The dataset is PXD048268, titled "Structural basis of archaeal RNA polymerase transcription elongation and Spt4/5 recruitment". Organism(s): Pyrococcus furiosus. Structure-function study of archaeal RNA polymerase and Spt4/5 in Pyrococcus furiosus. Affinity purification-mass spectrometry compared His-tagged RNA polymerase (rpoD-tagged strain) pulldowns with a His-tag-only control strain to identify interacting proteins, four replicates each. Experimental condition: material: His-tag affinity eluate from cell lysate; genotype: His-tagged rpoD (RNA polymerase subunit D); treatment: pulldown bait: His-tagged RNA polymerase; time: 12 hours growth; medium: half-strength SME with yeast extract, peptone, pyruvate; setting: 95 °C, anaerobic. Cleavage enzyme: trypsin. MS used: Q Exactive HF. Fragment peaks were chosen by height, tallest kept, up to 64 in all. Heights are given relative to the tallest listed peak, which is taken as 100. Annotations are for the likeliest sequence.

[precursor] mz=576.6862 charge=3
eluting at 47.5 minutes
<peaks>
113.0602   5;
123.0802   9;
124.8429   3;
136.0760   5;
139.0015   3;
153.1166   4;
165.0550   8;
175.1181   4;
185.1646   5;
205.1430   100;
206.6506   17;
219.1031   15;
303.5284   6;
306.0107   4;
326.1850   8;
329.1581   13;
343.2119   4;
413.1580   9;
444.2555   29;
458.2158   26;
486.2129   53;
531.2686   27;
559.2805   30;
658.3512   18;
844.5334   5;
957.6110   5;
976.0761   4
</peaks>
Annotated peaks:
ion	m/z
y1+ +R	175.12
y3+ +PA	343.21
y4+ +T	444.26
y5+ +D	559.28
y6+ +V	658.35
b8+	844.53
b9+ +L	957.61
y3-NH3+	326.19
Imm-Y	136.08
Candidate peptides:
1. LKVYLLGGLLVDTPAR	90%
Molecular formula: C81H138N20O21 | Monoisotopic mass: 1727.0345 Da | Intensity explained: 26% | Cleavages seen: 7 of 15 | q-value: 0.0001 | Source protein: Uncharacterized protein (PFDSM3638_02810, A0A5C0XNQ3) | Taxon: Pyrococcus furiosus | Measured neutral mass: 1727.037 Da